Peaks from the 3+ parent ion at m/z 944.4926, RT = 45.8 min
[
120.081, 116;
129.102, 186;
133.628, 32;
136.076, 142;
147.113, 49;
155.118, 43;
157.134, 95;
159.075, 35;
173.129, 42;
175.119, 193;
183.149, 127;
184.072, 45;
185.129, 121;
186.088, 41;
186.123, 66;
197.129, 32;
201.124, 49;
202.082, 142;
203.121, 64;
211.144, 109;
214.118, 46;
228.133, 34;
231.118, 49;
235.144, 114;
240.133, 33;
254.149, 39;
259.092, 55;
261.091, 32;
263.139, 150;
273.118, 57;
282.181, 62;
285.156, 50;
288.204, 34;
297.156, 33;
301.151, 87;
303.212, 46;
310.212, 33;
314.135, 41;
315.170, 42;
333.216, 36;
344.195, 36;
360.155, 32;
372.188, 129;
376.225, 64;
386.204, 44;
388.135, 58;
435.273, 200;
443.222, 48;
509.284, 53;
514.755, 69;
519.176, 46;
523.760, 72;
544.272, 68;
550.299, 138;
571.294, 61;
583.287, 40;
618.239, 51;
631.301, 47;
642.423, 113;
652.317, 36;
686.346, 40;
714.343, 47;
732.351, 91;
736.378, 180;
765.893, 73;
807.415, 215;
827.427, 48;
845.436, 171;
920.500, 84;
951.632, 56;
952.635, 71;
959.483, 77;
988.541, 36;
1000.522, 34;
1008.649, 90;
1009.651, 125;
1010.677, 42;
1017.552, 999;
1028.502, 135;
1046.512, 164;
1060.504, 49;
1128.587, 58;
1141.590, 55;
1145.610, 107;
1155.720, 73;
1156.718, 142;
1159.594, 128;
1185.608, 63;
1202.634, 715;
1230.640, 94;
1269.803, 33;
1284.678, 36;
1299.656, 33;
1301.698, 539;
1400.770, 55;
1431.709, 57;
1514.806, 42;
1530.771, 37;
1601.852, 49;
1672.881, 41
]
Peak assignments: y1 +R (175.12) | y2 +I (288.20) | y3 +F (435.27) | y4 +D (550.30) | y5 +W (736.38) | y6 +A (807.42) | y7 +L (920.50) | y8 +P (1017.55) | y8++ (509.28) | y9 +Q (1145.61) | y10 +G (1202.63) | y11 +V (1301.70) | y12 +V (1400.77) | y13 +N (1514.81) | y14 +S (1601.85) | y15 +A (1672.88) | b3 +KQD (372.19) | b4 +A (443.22) | b5 +T (544.27) | b6 +S (631.30) | b7 +T (732.35) | b8 +I (845.44) | b9 +N (959.48) | b10 +S (1046.51) | b10++ (523.76) | b11 +I (1159.59) | b12 +A (1230.64) | b14 +SN (1431.71) | b15 +V (1530.77) | b15++ (765.89) | b22++ (1141.59) | y8-NH3 (1000.52) | y9-NH3 (1128.59) | y10-NH3 (1185.61) | y11-NH3 (1284.68) | b2-NH3 (240.13) | b2-H2O++ (120.08) | b7-H2O (714.34) | b8-H2O (827.43) | b10-H2O (1028.50) | b10-H2O++ (514.76) | b11-H2O++ (571.29) | b13-H2O (1299.66) | a3 (344.20) | internal-IA-CO (157.13) | internal-AS (159.08) | internal-SI-CO (173.13) | internal-PL-CO (183.15) | internal-NS-H2O (184.07) | internal-IA (185.13) | internal-GQ (186.09) | internal-NV-CO (186.12) | internal-SI (201.12) | internal-NS (202.08) | internal-PL (211.14) | internal-NV (214.12) | internal-IN (228.13) | internal-ASN (273.12) | internal-PLA (282.18) | internal-VGQ (285.16) | internal-SNV (301.15) | internal-NSIA (386.20) | internal-PLAWD (583.29)
Potential peptides:
1. KQDATSTINSIASNVVGQPLAWDFIR (0.99)
Modified residues: none
Matched intensity: 75%
From protein: Aminopeptidase Ey (ANPEP, O57579)
Order taken from the database: K1-D3
Looks chimeric with: VMEEEIFGPVLPIVSVK (2+, m/z 943.52): y1 (147.11) | b2 (231.12) | y3 (333.22) | y6 (642.42) | y10 (1008.65) | y11 (1155.72)

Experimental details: Sample source (organism): Gallus gallus. The sample: material: enrichment culture cell pellet from caecal digesta; treatment: 13C-labelled myo-inositol, 1 mM; dose: 1 mM; time: 8 hour incubation; medium: anaerobic minimal medium, 39 °C. Digestion protease: trypsin. Instrument: Q Exactive HF, HCD.